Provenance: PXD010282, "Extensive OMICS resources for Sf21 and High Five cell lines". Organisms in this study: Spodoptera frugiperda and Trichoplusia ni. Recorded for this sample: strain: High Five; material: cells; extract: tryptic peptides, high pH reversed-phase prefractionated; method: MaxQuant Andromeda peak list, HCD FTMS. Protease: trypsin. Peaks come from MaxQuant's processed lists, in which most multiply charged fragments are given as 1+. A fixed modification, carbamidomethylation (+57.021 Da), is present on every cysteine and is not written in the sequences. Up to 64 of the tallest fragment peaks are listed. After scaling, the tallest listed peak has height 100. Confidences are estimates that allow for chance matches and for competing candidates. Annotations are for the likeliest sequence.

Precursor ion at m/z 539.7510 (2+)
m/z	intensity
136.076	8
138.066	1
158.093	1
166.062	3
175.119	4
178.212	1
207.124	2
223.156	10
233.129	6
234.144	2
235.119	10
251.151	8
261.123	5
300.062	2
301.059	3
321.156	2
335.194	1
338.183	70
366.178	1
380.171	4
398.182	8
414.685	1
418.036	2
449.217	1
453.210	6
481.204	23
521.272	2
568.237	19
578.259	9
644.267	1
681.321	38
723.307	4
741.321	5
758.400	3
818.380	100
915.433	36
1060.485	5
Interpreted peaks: 136.076 -> imm. Y; 158.093 -> y1-NH3; 175.119 -> y1; 207.124 -> int PH-CO; 223.156 -> int HI-CO; 233.129 -> a2; 235.119 -> int PH; 251.151 -> int HI; 261.123 -> b2; 321.156 -> y2-NH3; 338.183 -> y2; 366.178 -> int HID; 380.171 -> b3-H2O; 398.182 -> b3; 449.217 -> y7-H2O++; 453.210 -> y3; 481.204 -> int HIDD; 568.237 -> y4; 578.259 -> int PHIDD; 681.321 -> y5; 723.307 -> b6-H2O; 741.321 -> b6; 818.380 -> y6; 915.433 -> y7
Possible identities:
1) YPHIDDYR: 0.99
Chemical formula: C49H67N13O15; Intensity explained: 93%; Backbone bonds with an ion: 7 of 7; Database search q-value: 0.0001; Source protein: Proteasome activator complex subunit 3 isoform X1 (LOC113498463, A0A7E5W0X8); Position in protein: 193-200; Precursor neutral mass: 1077.487 Da; Stretches of unproven order: none